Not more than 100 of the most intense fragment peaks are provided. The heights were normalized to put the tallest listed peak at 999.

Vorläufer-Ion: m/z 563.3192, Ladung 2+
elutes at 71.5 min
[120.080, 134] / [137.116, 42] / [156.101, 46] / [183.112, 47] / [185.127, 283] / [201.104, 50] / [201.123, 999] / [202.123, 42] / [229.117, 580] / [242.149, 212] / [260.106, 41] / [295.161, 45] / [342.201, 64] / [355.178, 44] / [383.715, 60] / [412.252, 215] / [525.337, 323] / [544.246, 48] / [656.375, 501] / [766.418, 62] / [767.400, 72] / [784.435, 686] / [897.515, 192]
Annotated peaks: 185.13 is y1 +R(+10), 412.25 is y3 +VQ, 525.34 is y4 +L, 656.38 is y5 +M, 784.44 is y6 +Q, 897.52 is y7 +I, 229.12 is b2 +DL, 342.20 is b3 +I, 201.12 is a2, 242.15 is internal-IQ, 260.11 is internal-QM
Best match: DLIQMLVQR(+10)
Match probability: 0.99
Modified residues: a heavy SILAC label on R9
Theoretical neutral mass: 1124.6251 Da
Explained intensity: 86%
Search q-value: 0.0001
From protein: DNA topoisomerase 2-beta (TOP2B, Q02880)
Protein positions: 1093-1101
Protein's organism: Homo sapiens

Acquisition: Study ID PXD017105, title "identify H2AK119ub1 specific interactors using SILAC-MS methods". Derived from Homo sapiens. Recorded for this sample: strain: HEK293T; material: nuclear extract pull-down; extract: mononucleosome pull-down, in-gel digest; bait: H2AK119ub1 mononucleosome and unmodified H2A mononucleosome mixed. Proteins were subjected to digestion with trypsin. The spectra come from Q Exactive, and fragmentation was by HCD.